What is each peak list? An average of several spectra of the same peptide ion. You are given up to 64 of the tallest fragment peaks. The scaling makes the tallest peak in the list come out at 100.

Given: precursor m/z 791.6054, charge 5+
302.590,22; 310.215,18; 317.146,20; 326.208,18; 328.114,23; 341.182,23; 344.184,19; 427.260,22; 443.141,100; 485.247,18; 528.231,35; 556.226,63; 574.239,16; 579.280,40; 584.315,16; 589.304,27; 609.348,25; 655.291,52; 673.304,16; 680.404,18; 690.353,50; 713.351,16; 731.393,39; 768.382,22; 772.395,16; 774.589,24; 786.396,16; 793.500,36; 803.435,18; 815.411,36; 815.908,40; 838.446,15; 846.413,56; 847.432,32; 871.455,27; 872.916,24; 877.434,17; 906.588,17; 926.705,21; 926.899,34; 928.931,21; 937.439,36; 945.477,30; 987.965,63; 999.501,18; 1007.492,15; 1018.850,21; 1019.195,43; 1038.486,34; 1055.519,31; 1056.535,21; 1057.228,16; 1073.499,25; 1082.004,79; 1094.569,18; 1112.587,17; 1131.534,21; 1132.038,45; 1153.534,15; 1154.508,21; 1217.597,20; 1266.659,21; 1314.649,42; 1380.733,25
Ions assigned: 485.247 y4, 584.315 y5, 731.393 y6, 846.413 y7, 945.477 y8, 815.411 y14++, 872.916 y15++, 937.439 y16++, 987.965 y17++, 1038.486 y18++, 1082.004 y19++, 1131.534 y20++, 1314.649 y24++, 1019.195 y28+++, 1094.569 y30+++, 574.239 b5, 673.304 b6, 786.396 b7, 928.931 y16-NH3++, 1073.499 y19-NH3++, 328.114 b3-H2O, 443.141 b4-H2O, 556.226 b5-H2O, 655.291 b6-H2O, 768.382 b7-H2O, 341.182 N(+0.98)KP internal, 815.908 y14++ 13C, 1132.038 y20++ 13C
ID: ESEDLVLIALN(+0.98)KPVGIVSTTEDGERDNIVDFVNHSK (confidence 90%)
Modifications: deamidation on N11 | Calculated mass: 3952.9906 Da

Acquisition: The sample was sourced from Escherichia coli. Fragmentation: HCD.